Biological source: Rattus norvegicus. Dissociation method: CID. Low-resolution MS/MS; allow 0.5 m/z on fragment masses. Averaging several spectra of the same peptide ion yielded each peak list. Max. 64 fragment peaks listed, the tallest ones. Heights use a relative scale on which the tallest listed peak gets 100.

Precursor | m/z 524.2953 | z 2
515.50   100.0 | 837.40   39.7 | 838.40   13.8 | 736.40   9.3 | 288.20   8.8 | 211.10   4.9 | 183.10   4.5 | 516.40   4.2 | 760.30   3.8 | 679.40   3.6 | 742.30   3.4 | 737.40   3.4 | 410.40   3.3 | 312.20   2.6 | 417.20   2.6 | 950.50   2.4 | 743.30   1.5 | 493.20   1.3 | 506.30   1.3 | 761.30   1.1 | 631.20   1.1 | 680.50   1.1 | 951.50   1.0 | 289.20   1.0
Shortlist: {"PLTGYVELR": "99%"}
PTMs: none | Molecular formula: C48H78N12O14 | Explained intensity: 95% | Bonds covered: 6 of 8 | Order taken from the database: Y5-V6, L8-R9
Labelled peaks:
515.50 → precursor-18(2+)
837.40 → y7
838.40 → y7 M+1
736.40 → y6
288.20 → y2
211.10 → b2
183.10 → a2
760.30 → b7
679.40 → y5
742.30 → b7-18
737.40 → y6 M+1
410.40 → y7-18(2+)
312.20 → b3
417.20 → y3
950.50 → y8
761.30 → b7 M+1
680.50 → y5 M+1
951.50 → y8 M+1